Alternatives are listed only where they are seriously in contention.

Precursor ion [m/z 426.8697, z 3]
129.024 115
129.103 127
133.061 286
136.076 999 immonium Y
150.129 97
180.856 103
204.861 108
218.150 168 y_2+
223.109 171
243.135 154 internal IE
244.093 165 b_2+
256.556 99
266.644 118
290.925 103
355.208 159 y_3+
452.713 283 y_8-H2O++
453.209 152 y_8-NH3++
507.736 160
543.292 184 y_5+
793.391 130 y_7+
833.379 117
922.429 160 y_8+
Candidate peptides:
1. DQIESYSTHKA (confidence 99%)
Calculated mass: 1277.5888 Da
Precursor error: -1.2 ppm
Explained intensity: 61%
Backbone bonds with an ion: 6 of 10
Source protein: U3 small nucleolar RNA-associated protein 4 homolog (LOC113501228, A0A7E5WD50)
Location: 220-230
Species: Trichoplusia ni
Neutral mass: 1277.587 Da
Order taken from the database: D1-Q2, S5-Y6, S7-T8, K10-A11

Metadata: The sample was sourced from Trichoplusia ni. Enzymatic digestion was performed using Asp-N. Acquisition details: instrument Orbitrap Exploris 480, fragmentation HCD.